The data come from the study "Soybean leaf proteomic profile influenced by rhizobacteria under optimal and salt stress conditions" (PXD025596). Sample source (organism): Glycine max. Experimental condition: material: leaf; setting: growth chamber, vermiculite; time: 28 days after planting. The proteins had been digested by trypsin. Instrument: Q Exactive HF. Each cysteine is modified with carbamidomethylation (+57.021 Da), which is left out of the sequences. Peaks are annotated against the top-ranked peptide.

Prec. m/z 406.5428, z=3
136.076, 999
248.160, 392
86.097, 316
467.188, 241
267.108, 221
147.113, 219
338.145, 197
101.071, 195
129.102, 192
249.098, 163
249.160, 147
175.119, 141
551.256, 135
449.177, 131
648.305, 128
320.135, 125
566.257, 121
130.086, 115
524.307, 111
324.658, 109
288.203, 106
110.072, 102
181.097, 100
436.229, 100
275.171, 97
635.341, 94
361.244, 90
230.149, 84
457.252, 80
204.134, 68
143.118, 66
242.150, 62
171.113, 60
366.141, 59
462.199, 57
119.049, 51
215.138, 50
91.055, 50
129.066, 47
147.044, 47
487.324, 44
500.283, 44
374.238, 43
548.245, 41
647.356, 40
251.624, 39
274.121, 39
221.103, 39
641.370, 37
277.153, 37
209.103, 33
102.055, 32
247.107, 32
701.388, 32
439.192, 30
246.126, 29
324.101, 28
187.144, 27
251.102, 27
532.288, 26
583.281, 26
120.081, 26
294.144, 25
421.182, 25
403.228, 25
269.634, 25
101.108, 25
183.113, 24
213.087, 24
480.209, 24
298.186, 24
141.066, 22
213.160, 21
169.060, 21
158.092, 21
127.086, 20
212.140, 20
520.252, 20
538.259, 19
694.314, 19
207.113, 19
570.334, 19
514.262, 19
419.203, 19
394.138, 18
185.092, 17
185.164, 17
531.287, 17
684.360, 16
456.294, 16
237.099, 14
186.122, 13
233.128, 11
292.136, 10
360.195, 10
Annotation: 136.076 = imm Y; 248.160 = y2; 86.097 = imm L/I; 467.188 = b4; 267.108 = b2; 147.113 = y1; 338.145 = b3; 101.071 = imm Q; 129.102 = y1-H2O; 249.098 = b2-H2O; 249.160 = internal YI-CO; 449.177 = b4-H2O; 320.135 = b3-H2O; 566.257 = b5; 130.086 = y1-NH3; 524.307 = y4; 110.072 = imm H; 635.341 = y5-NH3; 361.244 = y3; 230.149 = y2-H2O; 215.138 = internal IT; 548.245 = b5-H2O; 277.153 = internal YI; 209.103 = internal HA; 102.055 = a1; 439.192 = a4; 187.144 = internal IT-CO; 101.108 = imm K; 538.259 = a5; 694.314 = b6
Candidates:
* EHAEVQYITK (confidence 99%)
PTMs: none
Formula: C54H84N14O18
Precursor error: -1.8 ppm
Explained intensity: 63%
Bond coverage: 8 of 9
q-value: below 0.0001
Measured neutral mass: 1216.607 Da
Order taken from the database: E1-H2
Further peaks fit a co-eluting peptide: YCIVAGK (2+), giving 204.134 = y2; 275.171 = y3; 324.101 = b2; 374.238 = y4; 487.324 = y5; 647.356 = y6